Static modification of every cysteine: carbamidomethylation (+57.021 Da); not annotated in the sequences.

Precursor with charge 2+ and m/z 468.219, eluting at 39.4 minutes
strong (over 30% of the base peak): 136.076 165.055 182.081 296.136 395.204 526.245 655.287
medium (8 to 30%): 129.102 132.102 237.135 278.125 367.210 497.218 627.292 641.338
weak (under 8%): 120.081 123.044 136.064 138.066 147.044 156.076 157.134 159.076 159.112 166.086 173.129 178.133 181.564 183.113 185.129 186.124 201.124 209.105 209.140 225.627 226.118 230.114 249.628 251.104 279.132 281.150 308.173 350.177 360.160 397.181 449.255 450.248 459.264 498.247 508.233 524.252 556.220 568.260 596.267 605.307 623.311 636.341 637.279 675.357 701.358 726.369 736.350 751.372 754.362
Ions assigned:
| m/z | ion |
|---|---|
| 182.081 | y1 |
| 281.150 | y2 |
| 159.076 | b2 |
| 296.136 | b3 |
| 395.204 | b4 |
| 526.245 | b5 |
| 655.287 | b6 |
| 754.362 | b7 |
| 278.125 | b3-H2O |
| 508.233 | b5-H2O |
| 637.279 | b6-H2O |
| 736.350 | b7-H2O |
| 367.210 | a4 |
| 498.247 | a5 |
| 627.292 | a6 |
| 209.105 | int(AH) |
| 209.140 | int(HV-CO) |
| 237.135 | int(HV) |
| 308.173 | int(AHV) |
| 360.160 | int(VME) |
| 497.218 | int(HVME) |
| 136.076 | imm(Y) |
Interpretation: SAHVMEVY
Estimated confidence: firm, 99%
Molecular formula: C41H62N10O13S; Matched intensity: 68%; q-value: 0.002; Order not shown by the fragments: S1-A2

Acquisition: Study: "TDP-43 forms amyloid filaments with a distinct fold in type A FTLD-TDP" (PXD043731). The origin of the sample is Homo sapiens. Proteolytic enzyme: chymotrypsin. Spectra were acquired by HCD fragmentation; the instrument was Orbitrap Eclipse.